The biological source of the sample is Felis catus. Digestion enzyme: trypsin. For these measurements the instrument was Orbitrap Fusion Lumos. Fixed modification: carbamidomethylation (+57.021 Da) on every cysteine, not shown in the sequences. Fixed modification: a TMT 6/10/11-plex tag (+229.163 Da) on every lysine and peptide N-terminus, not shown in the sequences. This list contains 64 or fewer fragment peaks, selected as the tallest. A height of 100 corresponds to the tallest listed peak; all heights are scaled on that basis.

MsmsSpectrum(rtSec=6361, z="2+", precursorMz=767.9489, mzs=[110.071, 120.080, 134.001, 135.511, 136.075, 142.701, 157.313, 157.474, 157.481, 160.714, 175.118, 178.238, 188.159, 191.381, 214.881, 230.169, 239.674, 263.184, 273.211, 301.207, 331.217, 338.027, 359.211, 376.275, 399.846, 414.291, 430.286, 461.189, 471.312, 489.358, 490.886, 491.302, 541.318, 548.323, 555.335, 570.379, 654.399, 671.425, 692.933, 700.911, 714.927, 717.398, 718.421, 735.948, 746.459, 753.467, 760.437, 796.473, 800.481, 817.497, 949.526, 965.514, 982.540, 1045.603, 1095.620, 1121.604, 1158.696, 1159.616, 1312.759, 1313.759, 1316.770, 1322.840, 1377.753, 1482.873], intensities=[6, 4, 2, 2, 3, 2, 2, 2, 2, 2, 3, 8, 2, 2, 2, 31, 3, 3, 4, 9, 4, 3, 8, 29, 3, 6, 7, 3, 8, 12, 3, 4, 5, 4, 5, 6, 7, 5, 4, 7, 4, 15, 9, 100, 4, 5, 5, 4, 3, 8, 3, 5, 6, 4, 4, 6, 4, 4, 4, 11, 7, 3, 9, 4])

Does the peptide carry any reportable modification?
Yes: deamidation on Q8.

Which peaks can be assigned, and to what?
376.275: y1 +K | 491.302: y2 +D | 717.398: y4 +PQ[+0.9840] | 965.514: y6 +TF | 1121.604: y8 +GV | 301.207: b1 +A | 414.291: b2 +I | 471.312: b3 +G | 570.379: b4 +V | 671.425: b5 +T | 1159.616: b9 | 800.481: b6-H2O | 273.211: a1 | 120.080: Imm-F | 230.169: tag ion

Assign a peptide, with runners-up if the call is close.
1. AIGVTFPQ[+0.9840]DK (98%)

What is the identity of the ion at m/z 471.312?
The peak at m/z 471.312 is assigned to b3, which represents the first 3 residues (AIG), charge 1+.

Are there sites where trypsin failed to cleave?
Zero.

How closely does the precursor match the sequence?
The theoretical value, m/z 767.9477, yields a relative error of +1.6 ppm.

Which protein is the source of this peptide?
Trans-1,2-dihydrobenzene-1,2-diol dehydrogenase (BAX, A0ABI7Y8B6), residues 325 to 334.